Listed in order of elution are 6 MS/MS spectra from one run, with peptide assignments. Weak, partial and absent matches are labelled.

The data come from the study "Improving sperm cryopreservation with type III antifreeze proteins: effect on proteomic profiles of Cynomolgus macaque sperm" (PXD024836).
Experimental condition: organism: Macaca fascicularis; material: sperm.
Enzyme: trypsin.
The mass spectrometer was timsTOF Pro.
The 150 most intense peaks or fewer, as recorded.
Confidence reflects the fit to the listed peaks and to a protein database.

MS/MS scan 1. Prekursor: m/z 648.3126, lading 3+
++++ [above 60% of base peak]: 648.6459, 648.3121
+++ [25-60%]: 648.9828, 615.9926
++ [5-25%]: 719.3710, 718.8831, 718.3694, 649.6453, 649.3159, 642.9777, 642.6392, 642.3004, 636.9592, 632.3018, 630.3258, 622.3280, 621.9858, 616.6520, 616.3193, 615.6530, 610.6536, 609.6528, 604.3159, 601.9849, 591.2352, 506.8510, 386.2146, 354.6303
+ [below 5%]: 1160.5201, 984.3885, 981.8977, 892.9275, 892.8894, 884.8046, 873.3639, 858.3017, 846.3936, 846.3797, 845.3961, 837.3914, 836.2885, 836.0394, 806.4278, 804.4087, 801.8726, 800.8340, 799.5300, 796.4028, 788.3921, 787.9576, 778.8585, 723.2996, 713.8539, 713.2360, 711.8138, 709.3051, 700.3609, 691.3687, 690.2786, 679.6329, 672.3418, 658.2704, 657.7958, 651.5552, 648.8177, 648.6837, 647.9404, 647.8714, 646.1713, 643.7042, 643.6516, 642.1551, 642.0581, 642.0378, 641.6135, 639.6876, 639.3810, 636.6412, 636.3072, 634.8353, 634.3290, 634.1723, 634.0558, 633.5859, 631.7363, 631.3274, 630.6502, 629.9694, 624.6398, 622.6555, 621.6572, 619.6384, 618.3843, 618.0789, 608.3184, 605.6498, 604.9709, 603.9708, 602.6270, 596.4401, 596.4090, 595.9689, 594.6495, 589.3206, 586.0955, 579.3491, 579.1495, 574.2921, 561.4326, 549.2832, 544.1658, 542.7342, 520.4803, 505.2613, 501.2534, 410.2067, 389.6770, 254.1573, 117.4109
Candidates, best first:
  RPSS[+79.9663]PALGSSHRPNPFR (speculative, 25%)
Marked peaks: 254.1573 b2; 410.2067 b4-98; 505.2613 int(HRPN); 549.2832 y9(2+); 608.3184 b12-98(2+); 615.6530 precursor-98(3+); 615.9926 precursor-98(3+) 13C; 630.3258 y5; 631.3274 y5 13C; 634.3290 y11(2+); 642.3004 precursor-18(3+); 642.6392 precursor-17(3+); 642.9777 precursor-17(3+) 13C; 648.3121 precursor(3+); 648.6459 precursor(3+) 13C; 648.9828 precursor(3+) 13C2; 649.3159 precursor(3+) 13C3; 658.2704 b6-18; 691.3687 b7-98; 713.8539 b14-98(2+); 718.3694 y13(2+); 796.4028 y15-98(2+); 801.8726 y14(2+); 845.3961 y15(2+); 846.3936 b8

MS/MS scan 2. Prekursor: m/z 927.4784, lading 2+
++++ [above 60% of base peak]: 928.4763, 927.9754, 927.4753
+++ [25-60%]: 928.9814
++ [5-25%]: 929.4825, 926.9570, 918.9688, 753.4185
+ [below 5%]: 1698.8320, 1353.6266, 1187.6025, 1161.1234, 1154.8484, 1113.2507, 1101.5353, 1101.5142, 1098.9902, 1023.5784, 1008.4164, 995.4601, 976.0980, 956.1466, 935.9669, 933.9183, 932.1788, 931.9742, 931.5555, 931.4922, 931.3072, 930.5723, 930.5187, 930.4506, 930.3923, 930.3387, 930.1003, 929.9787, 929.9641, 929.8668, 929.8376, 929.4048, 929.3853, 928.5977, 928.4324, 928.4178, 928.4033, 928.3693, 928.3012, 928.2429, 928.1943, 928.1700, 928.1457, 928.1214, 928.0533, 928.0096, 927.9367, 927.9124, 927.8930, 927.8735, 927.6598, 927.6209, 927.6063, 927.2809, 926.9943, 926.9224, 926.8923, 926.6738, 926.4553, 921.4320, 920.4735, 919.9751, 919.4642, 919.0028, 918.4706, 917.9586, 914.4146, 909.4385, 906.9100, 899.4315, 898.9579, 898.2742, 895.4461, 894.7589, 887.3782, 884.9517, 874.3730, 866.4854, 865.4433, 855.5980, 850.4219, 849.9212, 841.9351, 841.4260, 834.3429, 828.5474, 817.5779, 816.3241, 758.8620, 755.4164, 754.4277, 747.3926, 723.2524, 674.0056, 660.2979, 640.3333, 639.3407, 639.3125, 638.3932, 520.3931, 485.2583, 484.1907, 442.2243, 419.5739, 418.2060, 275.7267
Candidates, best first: unknown

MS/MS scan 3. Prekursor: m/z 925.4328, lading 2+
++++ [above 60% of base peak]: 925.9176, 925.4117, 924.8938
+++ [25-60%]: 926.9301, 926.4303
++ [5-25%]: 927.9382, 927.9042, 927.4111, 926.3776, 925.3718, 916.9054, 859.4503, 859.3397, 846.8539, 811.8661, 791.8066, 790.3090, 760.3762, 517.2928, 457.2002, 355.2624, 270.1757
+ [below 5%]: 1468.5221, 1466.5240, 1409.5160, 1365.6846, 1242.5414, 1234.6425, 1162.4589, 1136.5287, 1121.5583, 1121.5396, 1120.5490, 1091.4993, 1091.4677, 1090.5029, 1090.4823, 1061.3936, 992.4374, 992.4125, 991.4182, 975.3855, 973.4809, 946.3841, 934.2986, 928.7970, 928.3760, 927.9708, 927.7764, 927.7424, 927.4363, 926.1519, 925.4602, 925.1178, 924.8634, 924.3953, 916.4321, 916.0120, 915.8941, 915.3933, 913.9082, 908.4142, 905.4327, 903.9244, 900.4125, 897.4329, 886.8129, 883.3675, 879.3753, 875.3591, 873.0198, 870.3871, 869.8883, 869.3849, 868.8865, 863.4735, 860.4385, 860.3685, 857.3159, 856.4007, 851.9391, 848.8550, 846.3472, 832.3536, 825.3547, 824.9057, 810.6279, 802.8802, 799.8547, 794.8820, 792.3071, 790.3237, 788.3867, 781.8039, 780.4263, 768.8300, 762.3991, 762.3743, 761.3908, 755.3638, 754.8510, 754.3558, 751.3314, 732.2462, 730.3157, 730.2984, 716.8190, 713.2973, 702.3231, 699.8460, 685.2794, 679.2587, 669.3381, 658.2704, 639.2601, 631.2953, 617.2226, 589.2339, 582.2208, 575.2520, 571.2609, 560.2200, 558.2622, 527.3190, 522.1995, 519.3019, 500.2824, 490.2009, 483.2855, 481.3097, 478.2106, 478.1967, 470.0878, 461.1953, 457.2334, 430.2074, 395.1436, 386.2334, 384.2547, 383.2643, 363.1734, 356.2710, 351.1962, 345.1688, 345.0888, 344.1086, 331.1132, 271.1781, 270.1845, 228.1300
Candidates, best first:
  INNN[+0.9840]C[+57.0215]IFNVNEPATTK (tentative, 60%)
  INN[+0.9840]NC[+57.0215]IFNVNEPATTK (speculative, 35%)
These differ only in where the modification sits.
Marked peaks for the leading candidate: 228.1300 b2; 457.2002 b4; 517.2928 y5; 589.2339 a5; 617.2226 b5; 730.3157 b6; 760.3762 y7; 811.8661 y14(2+); 859.4503 y8; 860.3685 y15-17(2+); 868.8865 y15(2+); 869.3849 y15(2+) 13C; 869.8883 y15(2+) 13C2; 916.4321 precursor-18(2+); 916.9054 precursor-17(2+); 973.4809 y9; 991.4182 b8; 1090.4823 b9; 1120.5490 y10; 1121.5583 y10 13C

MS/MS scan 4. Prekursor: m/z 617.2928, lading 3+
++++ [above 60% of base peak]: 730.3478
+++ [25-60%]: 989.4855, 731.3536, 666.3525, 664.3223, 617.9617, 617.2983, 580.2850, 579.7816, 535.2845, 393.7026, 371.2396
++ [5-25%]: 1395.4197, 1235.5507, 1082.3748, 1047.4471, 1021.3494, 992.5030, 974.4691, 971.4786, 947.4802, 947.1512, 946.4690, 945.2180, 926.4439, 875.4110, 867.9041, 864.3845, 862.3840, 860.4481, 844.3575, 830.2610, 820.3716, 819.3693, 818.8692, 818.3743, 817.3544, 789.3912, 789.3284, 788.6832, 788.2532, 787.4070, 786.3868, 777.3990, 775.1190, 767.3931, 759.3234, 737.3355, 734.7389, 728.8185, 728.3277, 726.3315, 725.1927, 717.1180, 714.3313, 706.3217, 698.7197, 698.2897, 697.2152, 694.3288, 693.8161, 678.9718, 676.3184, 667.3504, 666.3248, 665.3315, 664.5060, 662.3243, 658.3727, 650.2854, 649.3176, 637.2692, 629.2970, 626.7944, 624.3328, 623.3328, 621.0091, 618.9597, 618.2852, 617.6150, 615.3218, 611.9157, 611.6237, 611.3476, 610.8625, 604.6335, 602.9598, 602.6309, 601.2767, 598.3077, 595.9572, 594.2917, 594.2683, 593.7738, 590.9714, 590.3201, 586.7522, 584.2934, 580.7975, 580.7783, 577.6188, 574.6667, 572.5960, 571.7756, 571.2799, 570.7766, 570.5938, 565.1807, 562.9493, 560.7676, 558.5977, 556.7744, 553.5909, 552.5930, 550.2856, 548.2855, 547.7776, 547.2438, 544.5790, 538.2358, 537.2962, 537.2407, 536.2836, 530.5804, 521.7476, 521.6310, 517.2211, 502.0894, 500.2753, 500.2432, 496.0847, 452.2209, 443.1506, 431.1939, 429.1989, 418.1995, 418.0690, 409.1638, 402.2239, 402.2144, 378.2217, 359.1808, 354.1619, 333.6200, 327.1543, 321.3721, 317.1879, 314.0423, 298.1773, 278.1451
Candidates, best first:
  TIRPM[+15.9949]DMET[-18.0106]IEASVMK (tentative, 60%)
  TIRPM[+15.9949]DME[-18.0106]TIEASVMK (speculative, 30%)
These differ only in where the modification sits.
Marked peaks for the leading candidate: 371.2396 b3; 431.1939 b7(2+); 535.2845 y5; 536.2836 y5 13C; 537.2407 b9(2+); 560.7676 y10(2+); 593.7738 b10(2+); 595.9572 precursor-64(3+); 611.6237 precursor-17(3+); 615.3218 b5; 617.2983 precursor(3+); 664.3223 y6; 665.3315 y6 13C; 666.3525 b6-64; 667.3504 b6-64 13C; 693.8161 b12(2+); 728.3277 b13-18(2+); 728.8185 b13-17(2+); 730.3478 b6; 731.3536 b6 13C; 737.3355 b13(2+); 777.3990 y7; 818.3743 y14(2+); 818.8692 y14(2+) 13C; 819.3693 y14(2+) 13C2; 844.3575 b7-17; 860.4481 y8; 971.4786 y9-18; 989.4855 y9; 1235.5507 y11

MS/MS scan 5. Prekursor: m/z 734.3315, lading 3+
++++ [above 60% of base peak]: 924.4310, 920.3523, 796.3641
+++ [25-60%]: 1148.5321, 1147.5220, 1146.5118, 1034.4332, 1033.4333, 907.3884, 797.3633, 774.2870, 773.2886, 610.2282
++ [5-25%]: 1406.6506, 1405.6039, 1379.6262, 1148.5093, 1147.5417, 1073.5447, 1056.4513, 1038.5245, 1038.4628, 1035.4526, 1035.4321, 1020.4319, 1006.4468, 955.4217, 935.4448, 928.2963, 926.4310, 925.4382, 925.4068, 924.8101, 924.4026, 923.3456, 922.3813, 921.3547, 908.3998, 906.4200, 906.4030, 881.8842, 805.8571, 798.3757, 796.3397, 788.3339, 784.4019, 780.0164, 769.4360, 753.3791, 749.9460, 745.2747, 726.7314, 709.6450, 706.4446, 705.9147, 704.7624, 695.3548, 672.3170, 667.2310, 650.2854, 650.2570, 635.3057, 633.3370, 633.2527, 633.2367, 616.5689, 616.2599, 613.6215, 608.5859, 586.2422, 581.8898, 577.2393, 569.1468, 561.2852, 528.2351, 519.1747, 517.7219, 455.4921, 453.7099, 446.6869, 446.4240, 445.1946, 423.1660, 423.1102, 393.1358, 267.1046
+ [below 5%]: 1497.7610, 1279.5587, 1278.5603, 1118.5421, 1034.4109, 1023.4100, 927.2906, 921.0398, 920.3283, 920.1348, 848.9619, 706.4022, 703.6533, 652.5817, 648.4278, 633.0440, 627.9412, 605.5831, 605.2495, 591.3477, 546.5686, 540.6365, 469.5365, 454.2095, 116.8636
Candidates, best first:
  C[+39.9949]VTEHYFLLMQYDELEK (speculative, 35%)
Marked peaks: 267.1046 int(EH); 423.1660 int(MQY); 453.7099 y7-18(2+); 454.2095 y7-18(2+) 13C; 528.2351 y8(2+); 577.2393 int(EHYF); 610.2282 b5; 773.2886 b6; 774.2870 b6 13C; 796.3641 y6; 797.3633 y6 13C; 906.4200 y7-18; 907.3884 y7-17; 908.3998 y7-17 13C; 920.3523 b7; 921.3547 b7 13C; 924.4310 y7; 925.4382 y7 13C; 1033.4333 b8; 1034.4332 b8 13C; 1035.4321 b8 13C2; 1038.4628 y8-17; 1146.5118 b9; 1147.5220 b9 13C; 1148.5321 b9 13C2; 1405.6039 b11

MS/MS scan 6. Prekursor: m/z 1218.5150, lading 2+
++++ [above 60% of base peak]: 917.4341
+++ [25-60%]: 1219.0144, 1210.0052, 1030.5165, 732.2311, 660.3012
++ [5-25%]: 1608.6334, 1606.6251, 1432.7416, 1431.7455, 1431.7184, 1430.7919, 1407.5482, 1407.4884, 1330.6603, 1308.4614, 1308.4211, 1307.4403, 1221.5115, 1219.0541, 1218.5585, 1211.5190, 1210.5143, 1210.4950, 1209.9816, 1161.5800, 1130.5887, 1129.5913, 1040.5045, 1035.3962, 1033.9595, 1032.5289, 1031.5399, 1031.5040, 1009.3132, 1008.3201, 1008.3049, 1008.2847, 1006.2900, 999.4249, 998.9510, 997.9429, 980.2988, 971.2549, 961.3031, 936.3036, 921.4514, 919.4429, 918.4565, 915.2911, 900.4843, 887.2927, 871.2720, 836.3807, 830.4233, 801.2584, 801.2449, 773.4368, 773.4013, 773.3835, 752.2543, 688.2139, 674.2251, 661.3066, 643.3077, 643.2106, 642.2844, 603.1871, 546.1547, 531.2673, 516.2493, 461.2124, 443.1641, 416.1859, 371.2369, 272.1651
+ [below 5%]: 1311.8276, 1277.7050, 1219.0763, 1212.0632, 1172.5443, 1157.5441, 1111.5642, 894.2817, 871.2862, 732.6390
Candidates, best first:
  C[+39.9949]VEAC[+57.0215]EC[+57.0215]NPGFVLSGLEC[+57.0215]VPR (fair, 70%)
Marked peaks: 272.1651 y2; 371.2369 y3; 443.1641 b4; 531.2673 y4; 603.1871 b5; 660.3012 y5; 661.3066 y5 13C; 732.2311 b6; 773.4013 y6; 830.4233 y7; 917.4341 y8; 1006.2900 b8; 1030.5165 y9; 1111.5642 y10-18; 1129.5913 y10; 1130.5887 y10 13C; 1210.0052 precursor-17(2+); 1210.5143 precursor-17(2+) 13C; 1307.4403 b11; 1606.6251 b14